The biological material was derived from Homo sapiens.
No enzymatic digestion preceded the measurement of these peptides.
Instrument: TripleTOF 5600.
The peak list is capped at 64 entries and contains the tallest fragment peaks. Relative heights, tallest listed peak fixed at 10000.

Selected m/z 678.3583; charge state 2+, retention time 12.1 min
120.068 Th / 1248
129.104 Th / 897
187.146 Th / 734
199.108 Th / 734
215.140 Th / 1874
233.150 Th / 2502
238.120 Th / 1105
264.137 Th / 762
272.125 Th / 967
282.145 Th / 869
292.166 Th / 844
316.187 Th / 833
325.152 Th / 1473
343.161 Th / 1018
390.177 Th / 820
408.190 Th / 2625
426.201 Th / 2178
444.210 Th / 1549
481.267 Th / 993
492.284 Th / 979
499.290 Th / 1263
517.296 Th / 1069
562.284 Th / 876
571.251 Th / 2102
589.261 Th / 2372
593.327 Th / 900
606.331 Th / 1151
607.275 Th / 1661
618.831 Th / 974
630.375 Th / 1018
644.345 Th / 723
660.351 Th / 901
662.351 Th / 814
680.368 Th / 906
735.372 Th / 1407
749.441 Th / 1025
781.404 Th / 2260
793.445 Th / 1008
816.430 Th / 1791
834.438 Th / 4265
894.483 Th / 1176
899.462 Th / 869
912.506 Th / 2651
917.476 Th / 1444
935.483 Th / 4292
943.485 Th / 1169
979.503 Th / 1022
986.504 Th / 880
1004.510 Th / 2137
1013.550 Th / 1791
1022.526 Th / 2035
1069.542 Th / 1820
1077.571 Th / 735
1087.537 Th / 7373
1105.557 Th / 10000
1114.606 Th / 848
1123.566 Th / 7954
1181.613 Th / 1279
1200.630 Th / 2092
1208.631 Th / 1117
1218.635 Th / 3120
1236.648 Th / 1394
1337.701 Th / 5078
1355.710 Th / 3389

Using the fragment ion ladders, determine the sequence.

Since the precursor at m/z 678.3583 has charge 2+, its neutral mass is 1354.702 Da.

y ions read from the C-terminal end; the starting point is water plus a proton (19.018):
y1 120.068: +101.050 = T
y2 233.150: +113.082 = L/I
y 749.441: +516.291 = a gap (residues unknown)
y 912.506: +163.065 = Y
y 1013.550: +101.044 = T
y 1114.606: +101.056 = T
Subtract the last y ion from the whole peptide (MH+): 241.10 = a gap (residues unknown)

b ions in order from the N-terminus, measured from a proton (1.007):
b 343.161: +342.154 = a gap (residues unknown)
b 444.210: +101.049 = T
b 607.275: +163.065 = Y
b 735.372: +128.097 = K
b 834.438: +99.066 = V
b 935.483: +101.045 = T
b 1022.526: +87.043 = S
b 1123.566: +101.040 = T
b 1236.648: +113.082 = L/I
MH+ - H2O - last b ion: 101.05 = T

These steps get as far as {241.10}TTYKVTSTLT, leaving the gaps open. I and L are not distinguished.

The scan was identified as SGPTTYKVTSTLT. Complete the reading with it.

241.10 = SGP (calculated 241.106)
Its calculated mass is 1354.698 Da, and the precursor gives 1354.702.

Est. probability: 99%
Fragment annotation: [(120.07, "y1"), (199.11, "int. PT"), (215.14, "y2-H2O"), (233.15, "y2"), (292.17, "int. YK"), (316.19, "y3-H2O"), (325.15, "b4-H2O"), (343.16, "b4"), (426.20, "b5-H2O"), (444.21, "b5"), (492.28, "int. TYKV"), (562.28, "b11++"), (589.26, "b6-H2O"), (606.33, "y11++"), (607.28, "b6"), (618.83, "b12++"), (735.37, "b7"), (749.44, "y7"), (816.43, "b8-H2O"), (834.44, "b8"), (894.48, "y8-H2O"), (912.51, "y8"), (917.48, "b9-H2O"), (935.48, "b9"), (1004.51, "b10-H2O"), (1013.55, "y9"), (1022.53, "b10"), (1105.56, "b11-H2O"), (1114.61, "y10"), (1123.57, "b11"), (1218.64, "b12-H2O"), (1236.65, "b12"), (1355.71, "parent")]